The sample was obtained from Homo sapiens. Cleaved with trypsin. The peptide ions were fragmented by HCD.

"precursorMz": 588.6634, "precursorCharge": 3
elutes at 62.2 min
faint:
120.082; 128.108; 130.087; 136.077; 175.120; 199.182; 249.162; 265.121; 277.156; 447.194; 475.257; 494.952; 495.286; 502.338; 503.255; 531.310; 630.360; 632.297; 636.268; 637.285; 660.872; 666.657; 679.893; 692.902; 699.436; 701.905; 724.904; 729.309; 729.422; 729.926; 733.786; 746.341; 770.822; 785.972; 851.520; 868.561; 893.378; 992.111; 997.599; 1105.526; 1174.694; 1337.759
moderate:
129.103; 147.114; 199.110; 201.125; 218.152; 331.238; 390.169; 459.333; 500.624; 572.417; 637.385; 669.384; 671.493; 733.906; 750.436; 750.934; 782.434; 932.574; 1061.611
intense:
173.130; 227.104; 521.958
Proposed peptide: SLPEYLENM[+15.9949]VIKLAK [almost certain, 99%]
Modifications: oxidation on M9
Elemental formula: C80H134N18O24S
Mass error: +8.2 ppm
Matched intensity: 79%
Source protein: THO complex subunit 1 (THOC1, Q96FV9)
Organism: Homo sapiens
Precursor neutral mass: 1762.968 Da
Residues whose order the peaks leave open: S1-L2, N8-M9
Fragment matches:
147.114 y1
218.152 y2
331.238 y3
459.333 y4
572.417 y5
671.493 y6
932.574 y8
1061.611 y9
531.310 y9(2+)
1174.694 y10
1337.759 y11
669.384 y11(2+)
733.906 y12(2+)
782.434 y13(2+)
521.958 y13(3+)
201.125 b2
129.103 y1-H2O
130.087 y1-NH3
637.385 y11-CH4SO(2+)
660.872 y11-NH3(2+)
701.905 y12-CH4SO(2+)
724.904 y12-H2O(2+)
750.436 y13-CH4SO(2+)
173.130 a2
199.110 int. PE-CO
227.104 int. PE
249.162 int. YL-CO
277.156 int. YL
390.169 int. PEY
503.255 int. LPEY
632.297 int. PEYLE
746.341 int. PEYLEN
136.077 imm. Y
750.934 y13-CH4SO(2+) iso1